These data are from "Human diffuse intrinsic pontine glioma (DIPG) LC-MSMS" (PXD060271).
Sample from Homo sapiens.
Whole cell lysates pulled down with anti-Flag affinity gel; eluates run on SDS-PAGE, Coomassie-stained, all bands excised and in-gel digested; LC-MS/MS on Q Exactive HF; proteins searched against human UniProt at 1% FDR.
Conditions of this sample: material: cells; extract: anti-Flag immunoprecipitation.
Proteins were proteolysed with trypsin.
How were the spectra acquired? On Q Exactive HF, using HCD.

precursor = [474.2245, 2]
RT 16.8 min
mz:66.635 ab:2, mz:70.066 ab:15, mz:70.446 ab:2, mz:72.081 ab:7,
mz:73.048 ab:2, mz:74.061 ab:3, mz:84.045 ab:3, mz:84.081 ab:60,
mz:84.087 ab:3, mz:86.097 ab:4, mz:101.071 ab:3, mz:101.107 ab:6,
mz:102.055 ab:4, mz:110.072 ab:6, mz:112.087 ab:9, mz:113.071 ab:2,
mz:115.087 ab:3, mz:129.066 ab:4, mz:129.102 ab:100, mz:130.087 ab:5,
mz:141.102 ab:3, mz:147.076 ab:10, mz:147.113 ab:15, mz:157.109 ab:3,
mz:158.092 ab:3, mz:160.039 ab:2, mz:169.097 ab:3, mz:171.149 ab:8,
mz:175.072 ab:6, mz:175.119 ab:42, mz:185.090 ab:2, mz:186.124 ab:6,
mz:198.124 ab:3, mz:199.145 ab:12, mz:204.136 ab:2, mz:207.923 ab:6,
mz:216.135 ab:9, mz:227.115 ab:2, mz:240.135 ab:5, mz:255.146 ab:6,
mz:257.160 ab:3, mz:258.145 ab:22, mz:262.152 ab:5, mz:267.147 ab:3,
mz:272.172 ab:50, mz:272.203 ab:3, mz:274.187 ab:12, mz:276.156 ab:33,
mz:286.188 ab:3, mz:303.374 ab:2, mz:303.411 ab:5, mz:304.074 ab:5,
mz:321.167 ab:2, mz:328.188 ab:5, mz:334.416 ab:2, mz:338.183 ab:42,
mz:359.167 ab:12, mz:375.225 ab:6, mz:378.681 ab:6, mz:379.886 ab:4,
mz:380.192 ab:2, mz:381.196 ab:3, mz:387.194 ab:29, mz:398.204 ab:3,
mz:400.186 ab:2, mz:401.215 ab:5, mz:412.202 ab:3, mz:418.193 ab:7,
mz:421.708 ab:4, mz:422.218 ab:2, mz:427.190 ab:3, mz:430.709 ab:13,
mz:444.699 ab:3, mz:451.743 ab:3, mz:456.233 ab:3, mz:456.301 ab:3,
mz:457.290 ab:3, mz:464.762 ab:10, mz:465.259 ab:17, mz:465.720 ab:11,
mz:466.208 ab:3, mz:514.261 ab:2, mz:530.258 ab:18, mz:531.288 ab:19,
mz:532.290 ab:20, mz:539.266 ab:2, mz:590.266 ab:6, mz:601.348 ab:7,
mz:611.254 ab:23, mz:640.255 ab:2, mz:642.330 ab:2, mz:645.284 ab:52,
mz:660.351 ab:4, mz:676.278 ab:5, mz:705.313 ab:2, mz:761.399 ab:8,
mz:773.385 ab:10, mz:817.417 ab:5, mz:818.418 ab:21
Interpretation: SSKDEEPR
Assignment confidence: 99%
Not ruled out: none found
Formula: C37H62N12O17 | Share of listed intensity explained: 38% | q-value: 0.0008 | Organism: Homo sapiens | Neutral mass: 946.434 Da
Fragment assignments: 70.07 [Imm-P] | 84.05 [Imm-E-H2O] | 84.08 [Imm-K-NH3] | 101.11 [Imm-K] | 102.06 [Imm-E] | 112.09 [Imm-R-NH3] | 147.08 [a2] | 157.11 [y1-H2O] | 158.09 [y1-NH3] | 175.07 [b2] | 175.12 [y1] | 255.15 [y2-NH3] | 272.17 [y2] | 378.68 [y6-NH3++] | 387.19 [y6++] | 400.19 [b4-H2O] | 401.22 [y3] | 418.19 [b4] | 421.71 [y7-H2O++] | 430.71 [y7++] | 530.26 [y4] | 645.28 [y5] | 676.28 [b6] | 773.39 [y6]